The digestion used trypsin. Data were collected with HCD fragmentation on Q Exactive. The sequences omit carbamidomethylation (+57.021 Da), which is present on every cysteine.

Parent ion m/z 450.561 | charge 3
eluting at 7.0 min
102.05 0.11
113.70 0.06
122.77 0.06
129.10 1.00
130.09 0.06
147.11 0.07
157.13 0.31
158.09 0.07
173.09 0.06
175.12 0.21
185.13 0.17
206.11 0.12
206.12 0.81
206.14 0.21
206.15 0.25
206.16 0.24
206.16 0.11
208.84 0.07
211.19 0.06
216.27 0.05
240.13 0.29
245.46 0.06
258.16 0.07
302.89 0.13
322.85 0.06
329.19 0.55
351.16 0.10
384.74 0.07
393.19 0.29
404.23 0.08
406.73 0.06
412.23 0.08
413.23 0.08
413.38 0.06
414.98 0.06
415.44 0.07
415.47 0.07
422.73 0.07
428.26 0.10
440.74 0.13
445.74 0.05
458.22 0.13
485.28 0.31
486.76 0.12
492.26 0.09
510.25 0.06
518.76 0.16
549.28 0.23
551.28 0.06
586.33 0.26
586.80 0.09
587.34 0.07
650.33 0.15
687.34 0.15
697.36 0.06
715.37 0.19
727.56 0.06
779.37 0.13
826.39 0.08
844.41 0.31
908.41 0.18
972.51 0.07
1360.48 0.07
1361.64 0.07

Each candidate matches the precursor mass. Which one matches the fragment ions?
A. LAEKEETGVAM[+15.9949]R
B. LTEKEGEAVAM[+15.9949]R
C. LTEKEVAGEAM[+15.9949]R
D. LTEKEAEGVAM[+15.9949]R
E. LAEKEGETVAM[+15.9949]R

Answer: A (LAEKEETGVAM[+15.9949]R). For the b and y ions, the match counts are 9 for A, 3 for B, 2 for C, 4 for D and 7 for E.

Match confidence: very strong, 99%
Peaks accounted for:
mz,ion
102.05,imm(E)
157.13,a2
158.09,y1-NH3
175.12,y1
185.13,b2
258.16,y2-CH4SO
329.19,y3-CH4SO
393.19,y3
428.26,y4-CH4SO
458.22,AEKE internal
485.28,y5-CH4SO
486.76,y9-CH4SO++
492.26,y4
518.76,y9++
549.28,y5
586.33,y6-CH4SO
650.33,y6
715.37,y7-CH4SO
779.37,y7
844.41,y8-CH4SO
908.41,y8
972.51,y9-CH4SO